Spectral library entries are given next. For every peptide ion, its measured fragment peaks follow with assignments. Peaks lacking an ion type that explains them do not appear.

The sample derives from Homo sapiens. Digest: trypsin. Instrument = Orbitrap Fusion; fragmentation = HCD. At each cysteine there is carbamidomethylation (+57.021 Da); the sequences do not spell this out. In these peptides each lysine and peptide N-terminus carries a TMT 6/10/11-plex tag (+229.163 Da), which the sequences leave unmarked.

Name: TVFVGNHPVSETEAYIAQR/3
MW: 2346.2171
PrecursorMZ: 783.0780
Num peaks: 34
136.076 69 imm. Y
169.133 515 int. PV-28
175.118 255 y1
197.128 162 int. PV
230.169 280 cleaved tag
235.117 66 int. HP
284.159 79 int. PVS
331.217 184 b1
374.214 84 y3
430.286 289 b2
470.266 217 y4-17
484.265 60 b7-17^2+
487.301 65 y4
492.776 160 b7^2+
549.358 67 a3
577.352 490 b3
648.426 55 a4
650.358 88 y5
676.422 297 b4
721.397 228 y6
733.442 463 b5
819.491 294 a6
847.486 999 b6
850.440 139 y7
951.486 237 y8
956.550 130 a7
967.517 94 b7-17
984.543 145 b7
1080.528 161 y9
1149.559 61 y10-18
1167.560 733 y10
1266.629 268 y11
1345.674 62 y12-18
1363.681 714 y12
Estimated confidence: 99%

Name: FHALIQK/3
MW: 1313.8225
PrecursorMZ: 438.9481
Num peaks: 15
120.080 192 imm. F
230.170 584 cleaved tag
257.652 999 b2^2+
293.170 443 b3^2+
349.243 90 a1
376.275 864 y1
486.306 178 a2
487.306 329 y2-17
504.333 676 y2
514.296 815 b2
557.339 98 a3
585.333 603 b3
617.416 323 y3
698.414 136 b4
730.500 64 y4
Estimated confidence: 99%

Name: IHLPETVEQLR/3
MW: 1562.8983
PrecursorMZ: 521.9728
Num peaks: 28
158.092 41 y1-17
175.118 161 y1
199.107 268 int. PE-28
227.102 198 int. PE
230.169 297 cleaved tag
240.660 137 b2^2+
258.108 35 int. EQ
271.176 51 y2-17
288.201 39 y2
297.200 29 b3^2+
310.138 70 int. PET-18
315.259 205 a1
328.150 85 int. PET
343.254 588 b1
399.231 41 y3-17
416.256 137 y3
452.320 162 a2
477.257 35 y8-18^2+
480.312 999 b2
545.303 186 y4
565.406 77 a3
593.398 203 b3
644.370 194 y5
727.409 32 y6-18
745.419 417 y6
856.455 107 y7-18
874.462 273 y7
971.517 287 y8
Estimated confidence: 99%

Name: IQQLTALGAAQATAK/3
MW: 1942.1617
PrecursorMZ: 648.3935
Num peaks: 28
171.112 95 int. LG
200.102 372 int. AQ
230.170 381 cleaved tag
242.149 151 int. QL
271.140 86 int. AAQ
343.253 166 b1
365.226 102 y5-18^2+
376.274 713 y1
447.311 693 y2
471.312 201 b2
548.359 999 y3
599.369 653 b3
601.385 148 y4-18
619.396 925 y4
712.451 462 b4
729.438 112 y5-18
730.431 182 y5-17
747.456 246 y5
795.490 277 b5-18
813.502 530 b5
818.494 165 y6
866.532 181 b6-18
884.539 952 b6
946.551 110 y8
997.626 245 b7
1054.636 288 b8
1125.683 177 b9
1196.717 99 b10
Estimated confidence: 99%